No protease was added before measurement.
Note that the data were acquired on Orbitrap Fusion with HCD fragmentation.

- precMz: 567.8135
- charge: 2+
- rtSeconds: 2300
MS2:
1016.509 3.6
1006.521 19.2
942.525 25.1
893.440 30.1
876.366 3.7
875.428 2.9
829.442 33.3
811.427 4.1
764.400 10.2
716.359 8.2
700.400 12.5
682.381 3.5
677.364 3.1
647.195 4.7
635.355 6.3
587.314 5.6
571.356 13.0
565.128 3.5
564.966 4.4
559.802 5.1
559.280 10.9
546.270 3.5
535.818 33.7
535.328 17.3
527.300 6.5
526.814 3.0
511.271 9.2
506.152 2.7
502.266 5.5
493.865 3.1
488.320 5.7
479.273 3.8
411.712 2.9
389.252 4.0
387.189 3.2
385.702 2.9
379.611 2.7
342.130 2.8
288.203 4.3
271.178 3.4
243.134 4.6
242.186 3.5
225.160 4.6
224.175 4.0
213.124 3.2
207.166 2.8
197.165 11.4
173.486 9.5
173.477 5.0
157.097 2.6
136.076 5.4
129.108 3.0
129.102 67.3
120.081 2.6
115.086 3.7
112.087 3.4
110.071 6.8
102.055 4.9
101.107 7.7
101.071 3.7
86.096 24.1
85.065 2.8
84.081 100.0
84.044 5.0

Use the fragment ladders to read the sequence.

At charge 2+, a precursor m/z of 567.8135 gives a neutral mass of 1133.612 Da.

Reading from the C-terminal end, the y series starts at water plus a proton (19.018):
y2 288.203: +269.185 = a gap that may be L/I + R (this step gives no order)
y3 389.252: +101.049 = T
y4 488.320: +99.068 = V
y5 635.355: +147.035 = M(+15.99)
y6 764.400: +129.045 = E
y7 893.440: +129.040 = E
y8 1006.521: +113.081 = L/I
From the final y ion to the full peptide (MH+): 128.10 = K

These singly charged ions give only part of the sequence: KLEEM(+15.99)VT[269.185 Da]. Mass does not tell L from I, so L stands for either.

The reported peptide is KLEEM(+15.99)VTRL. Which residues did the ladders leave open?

Gap 269.185 -> RL (269.185)
Total: 1133.611 Da calculated, 1133.612 Da from the precursor.

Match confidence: high, 99%
Annotation: imm E-H2O at 84.04; imm K-NH3 at 84.08; imm L/I at 86.10; a1 at 101.11; imm E at 102.06; imm R-NH3 at 112.09; b2-H2O at 224.18; b2-NH3 at 225.16; b2 at 242.19; y2-NH3 at 271.18; y2 at 288.20; y3 at 389.25; y4 at 488.32; b8(2+) at 502.27; precursor-CH4SO(2+) at 535.82; y5-CH4SO at 571.36; y5 at 635.36; b6-CH4SO at 682.38; y6-CH4SO at 700.40; y6 at 764.40; y7-CH4SO at 829.44; y7-H2O at 875.43; y7 at 893.44; y8-CH4SO at 942.53; y8 at 1006.52